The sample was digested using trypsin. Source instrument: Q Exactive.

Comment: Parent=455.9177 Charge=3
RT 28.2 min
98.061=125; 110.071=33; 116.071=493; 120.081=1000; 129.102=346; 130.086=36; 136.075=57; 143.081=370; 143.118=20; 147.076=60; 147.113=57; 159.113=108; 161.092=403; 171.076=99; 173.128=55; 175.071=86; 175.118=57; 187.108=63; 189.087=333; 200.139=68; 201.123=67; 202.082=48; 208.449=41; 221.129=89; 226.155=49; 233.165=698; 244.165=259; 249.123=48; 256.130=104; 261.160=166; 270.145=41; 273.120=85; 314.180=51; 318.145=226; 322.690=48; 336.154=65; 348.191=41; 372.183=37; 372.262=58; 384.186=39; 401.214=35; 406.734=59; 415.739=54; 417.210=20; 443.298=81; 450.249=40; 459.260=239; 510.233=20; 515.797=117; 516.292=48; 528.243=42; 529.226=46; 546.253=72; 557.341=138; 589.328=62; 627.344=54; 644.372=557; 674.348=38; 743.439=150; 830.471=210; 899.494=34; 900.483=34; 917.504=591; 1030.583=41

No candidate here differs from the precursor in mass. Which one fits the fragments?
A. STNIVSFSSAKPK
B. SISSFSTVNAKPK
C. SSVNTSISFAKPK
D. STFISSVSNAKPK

D fits best.

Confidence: firm
Interpreted peaks:
| m/z | ion |
|---|---|
| 120.081 | imm. F |
| 129.102 | y1-H2O |
| 130.086 | y1-NH3 |
| 147.076 | int SS-CO |
| 147.113 | y1 |
| 159.113 | int SV-CO |
| 161.092 | a2 |
| 171.076 | b2-H2O |
| 173.128 | int IS-CO |
| 175.071 | int SS |
| 187.108 | int SV |
| 189.087 | b2 |
| 200.139 | int AK |
| 201.123 | int IS |
| 202.082 | int SN |
| 221.129 | int TF-CO |
| 226.155 | y2-H2O |
| 233.165 | int FI-CO |
| 244.165 | y2 |
| 249.123 | int TF |
| 261.160 | int FI |
| 273.120 | int SNA |
| 314.180 | y6-NH3^2+ |
| 318.145 | b3-H2O |
| 322.690 | y6^2+ |
| 336.154 | b3 |
| 348.191 | int FIS |
| 372.262 | y3 |
| 401.214 | int SNAK |
| 406.734 | y8-H2O^2+ |
| 415.739 | y8^2+ |
| 443.298 | y4 |
| 459.260 | y9^2+ |
| 515.797 | y10^2+ |
| 557.341 | y5 |
| 589.328 | y11^2+ |
| 627.344 | y6-NH3 |
| 644.372 | y6 |
| 743.439 | y7 |
| 830.471 | y8 |
| 899.494 | y9-H2O |
| 900.483 | y9-NH3 |
| 917.504 | y9 |
| 1030.583 | y10 |